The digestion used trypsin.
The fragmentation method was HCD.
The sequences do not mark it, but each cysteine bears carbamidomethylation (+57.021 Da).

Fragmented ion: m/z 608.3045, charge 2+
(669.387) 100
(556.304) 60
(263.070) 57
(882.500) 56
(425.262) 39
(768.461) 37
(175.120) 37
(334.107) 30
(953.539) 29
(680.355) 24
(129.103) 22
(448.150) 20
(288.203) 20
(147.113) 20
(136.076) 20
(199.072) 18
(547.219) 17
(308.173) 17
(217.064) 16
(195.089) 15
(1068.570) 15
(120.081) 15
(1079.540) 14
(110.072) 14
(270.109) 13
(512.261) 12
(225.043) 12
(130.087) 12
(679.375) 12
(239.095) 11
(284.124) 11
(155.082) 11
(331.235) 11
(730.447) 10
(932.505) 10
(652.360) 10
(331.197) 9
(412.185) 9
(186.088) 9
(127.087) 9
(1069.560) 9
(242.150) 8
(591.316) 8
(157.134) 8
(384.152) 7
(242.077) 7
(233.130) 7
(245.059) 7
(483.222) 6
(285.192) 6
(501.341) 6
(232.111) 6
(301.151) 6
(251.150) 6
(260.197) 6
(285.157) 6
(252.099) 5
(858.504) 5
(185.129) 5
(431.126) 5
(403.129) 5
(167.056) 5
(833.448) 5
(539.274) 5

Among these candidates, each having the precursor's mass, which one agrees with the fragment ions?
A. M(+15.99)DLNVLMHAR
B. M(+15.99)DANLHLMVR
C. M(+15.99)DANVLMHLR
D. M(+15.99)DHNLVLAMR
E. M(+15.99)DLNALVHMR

C, which is M(+15.99)DANVLMHLR. Per candidate, the matched b and y ions number 4 for A, 8 for B, 13 for C, 4 for D and 4 for E.

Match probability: 0.99
Annotation: 669.387 -> y5, 556.304 -> y4, 263.070 -> b2, 882.500 -> y7, 425.262 -> y3, 768.461 -> y6, 175.120 -> y1, 334.107 -> b3, 953.539 -> y8, 448.150 -> b4, 288.203 -> y2, 199.072 -> b2-CH4SO, 547.219 -> b5, 1068.570 -> y9, 110.072 -> Imm-H, 270.109 -> b3-CH4SO, 652.360 -> y5-NH3, 186.088 -> internal AN, 384.152 -> b4-CH4SO, 245.059 -> b2-H2O, 483.222 -> b5-CH4SO, 251.150 -> internal HL, 285.157 -> internal ANV, 431.126 -> b4-NH3, 539.274 -> y4-NH3